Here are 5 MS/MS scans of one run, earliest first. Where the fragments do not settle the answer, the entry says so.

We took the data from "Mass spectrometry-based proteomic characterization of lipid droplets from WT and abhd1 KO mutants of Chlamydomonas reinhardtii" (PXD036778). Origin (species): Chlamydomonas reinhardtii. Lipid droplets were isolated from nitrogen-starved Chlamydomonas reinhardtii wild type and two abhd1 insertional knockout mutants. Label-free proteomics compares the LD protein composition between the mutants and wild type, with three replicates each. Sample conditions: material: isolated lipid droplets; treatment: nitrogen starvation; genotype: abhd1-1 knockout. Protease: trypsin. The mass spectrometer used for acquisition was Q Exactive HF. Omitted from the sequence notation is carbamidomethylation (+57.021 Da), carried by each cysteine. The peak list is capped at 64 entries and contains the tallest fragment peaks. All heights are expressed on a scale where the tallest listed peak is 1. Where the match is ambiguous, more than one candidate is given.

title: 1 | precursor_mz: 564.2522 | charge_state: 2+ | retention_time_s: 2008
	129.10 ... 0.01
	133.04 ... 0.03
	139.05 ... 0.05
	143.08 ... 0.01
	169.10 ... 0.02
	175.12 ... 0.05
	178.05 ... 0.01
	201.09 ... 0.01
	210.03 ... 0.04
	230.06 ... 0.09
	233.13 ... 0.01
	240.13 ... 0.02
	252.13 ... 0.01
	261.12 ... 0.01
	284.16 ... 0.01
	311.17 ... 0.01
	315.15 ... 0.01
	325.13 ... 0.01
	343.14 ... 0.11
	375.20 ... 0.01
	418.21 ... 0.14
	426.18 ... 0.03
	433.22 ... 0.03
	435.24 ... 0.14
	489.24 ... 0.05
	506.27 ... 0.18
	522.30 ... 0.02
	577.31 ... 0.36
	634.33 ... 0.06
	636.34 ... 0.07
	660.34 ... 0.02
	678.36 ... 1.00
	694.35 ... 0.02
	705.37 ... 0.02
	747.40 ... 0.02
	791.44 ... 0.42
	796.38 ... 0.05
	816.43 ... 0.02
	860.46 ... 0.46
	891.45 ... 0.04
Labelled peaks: none made
Best hit: no peptide assigned

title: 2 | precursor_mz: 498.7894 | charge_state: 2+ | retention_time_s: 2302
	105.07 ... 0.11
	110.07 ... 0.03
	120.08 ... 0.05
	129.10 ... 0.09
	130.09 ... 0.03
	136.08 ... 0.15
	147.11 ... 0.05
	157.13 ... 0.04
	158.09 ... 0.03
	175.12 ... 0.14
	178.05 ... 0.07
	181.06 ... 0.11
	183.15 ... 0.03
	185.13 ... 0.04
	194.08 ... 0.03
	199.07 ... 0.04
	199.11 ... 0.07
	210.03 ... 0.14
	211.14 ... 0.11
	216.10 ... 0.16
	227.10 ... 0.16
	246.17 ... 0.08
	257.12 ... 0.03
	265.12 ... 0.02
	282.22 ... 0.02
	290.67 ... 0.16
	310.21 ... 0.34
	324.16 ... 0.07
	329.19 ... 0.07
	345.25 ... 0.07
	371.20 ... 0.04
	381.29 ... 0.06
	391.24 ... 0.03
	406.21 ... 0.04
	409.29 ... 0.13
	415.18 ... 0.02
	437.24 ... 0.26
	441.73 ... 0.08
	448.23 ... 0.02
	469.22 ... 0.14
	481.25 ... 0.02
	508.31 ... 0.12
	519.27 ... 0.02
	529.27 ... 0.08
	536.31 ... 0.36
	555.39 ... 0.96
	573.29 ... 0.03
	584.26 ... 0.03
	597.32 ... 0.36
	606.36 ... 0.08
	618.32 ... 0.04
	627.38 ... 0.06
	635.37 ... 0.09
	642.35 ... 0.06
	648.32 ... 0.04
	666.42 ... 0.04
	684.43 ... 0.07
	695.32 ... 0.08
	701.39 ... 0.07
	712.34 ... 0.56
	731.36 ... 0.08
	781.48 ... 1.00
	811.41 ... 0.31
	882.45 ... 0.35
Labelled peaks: none made
Best hit: no peptide assigned

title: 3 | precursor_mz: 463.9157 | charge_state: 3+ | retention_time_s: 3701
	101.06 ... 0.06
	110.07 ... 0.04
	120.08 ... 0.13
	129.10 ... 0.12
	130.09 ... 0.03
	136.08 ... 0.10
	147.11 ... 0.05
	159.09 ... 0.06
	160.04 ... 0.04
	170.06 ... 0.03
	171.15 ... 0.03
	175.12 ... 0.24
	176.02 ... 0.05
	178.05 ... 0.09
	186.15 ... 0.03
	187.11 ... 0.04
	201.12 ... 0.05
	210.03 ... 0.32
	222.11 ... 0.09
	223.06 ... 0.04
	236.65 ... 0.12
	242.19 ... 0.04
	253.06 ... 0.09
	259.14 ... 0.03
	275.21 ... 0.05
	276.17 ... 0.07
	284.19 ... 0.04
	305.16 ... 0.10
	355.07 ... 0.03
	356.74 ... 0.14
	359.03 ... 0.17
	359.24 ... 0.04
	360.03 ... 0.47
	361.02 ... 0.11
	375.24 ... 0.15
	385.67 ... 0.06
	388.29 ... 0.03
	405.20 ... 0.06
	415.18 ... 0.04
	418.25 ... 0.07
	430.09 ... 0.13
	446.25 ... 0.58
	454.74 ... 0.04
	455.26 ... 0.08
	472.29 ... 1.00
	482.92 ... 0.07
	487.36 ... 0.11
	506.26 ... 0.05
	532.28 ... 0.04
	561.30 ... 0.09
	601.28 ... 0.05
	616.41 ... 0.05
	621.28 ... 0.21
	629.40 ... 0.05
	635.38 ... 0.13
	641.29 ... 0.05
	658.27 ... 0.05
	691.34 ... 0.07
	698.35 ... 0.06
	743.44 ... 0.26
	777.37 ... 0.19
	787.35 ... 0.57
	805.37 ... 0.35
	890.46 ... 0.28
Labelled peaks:
mz,ion
175.12,y1 +R
276.17,y2 +T
375.24,y3 +V
472.29,y4 +P
236.65,y4++
621.28,b4
805.37,b6 +PS
259.14,y2-NH3
455.26,y4-NH3
284.19,y5-H2O++
787.35,b6-H2O
777.37,a6
136.08,Y immonium
159.09,W immonium
Best hit: WYRDPSLPVTR (prob. 98%)
Modifications: none
Molecular formula: C64H96N18O17
Residues the ladder does not order: W1-D4, P5-S6

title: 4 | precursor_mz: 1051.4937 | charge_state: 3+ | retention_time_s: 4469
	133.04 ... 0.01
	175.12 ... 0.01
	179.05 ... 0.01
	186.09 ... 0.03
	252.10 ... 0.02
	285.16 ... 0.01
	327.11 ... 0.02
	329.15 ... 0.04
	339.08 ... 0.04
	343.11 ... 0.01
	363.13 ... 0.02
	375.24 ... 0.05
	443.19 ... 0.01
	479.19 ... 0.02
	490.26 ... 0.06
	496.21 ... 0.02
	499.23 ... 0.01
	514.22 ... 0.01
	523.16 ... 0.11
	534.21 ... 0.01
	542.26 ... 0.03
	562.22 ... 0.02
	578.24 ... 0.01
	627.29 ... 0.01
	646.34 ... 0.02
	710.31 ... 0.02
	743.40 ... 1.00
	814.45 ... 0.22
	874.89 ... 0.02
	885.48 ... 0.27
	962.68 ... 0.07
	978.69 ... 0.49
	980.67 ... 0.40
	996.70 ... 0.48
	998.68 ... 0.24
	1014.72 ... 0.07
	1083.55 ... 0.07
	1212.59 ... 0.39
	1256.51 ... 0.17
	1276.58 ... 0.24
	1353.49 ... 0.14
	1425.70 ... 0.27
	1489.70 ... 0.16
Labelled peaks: none made
Best hit: unidentified
Part of the spectrum fits: GQVGGDVNVEM(ox)DAAPGVDLSR, 2+, precursor 1051.49. Ions: y1 175.12, b2 186.09, b3 285.16, y3 375.24, y4 490.26, b6 514.22, y7 743.40, y9 885.48, y12 1276.58, y14 1489.70

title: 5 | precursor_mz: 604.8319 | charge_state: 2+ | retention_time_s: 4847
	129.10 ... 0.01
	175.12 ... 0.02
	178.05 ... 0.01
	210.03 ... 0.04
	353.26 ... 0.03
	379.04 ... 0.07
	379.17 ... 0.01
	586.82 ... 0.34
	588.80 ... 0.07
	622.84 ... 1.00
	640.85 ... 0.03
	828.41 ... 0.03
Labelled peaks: none made
Best hit: no confident match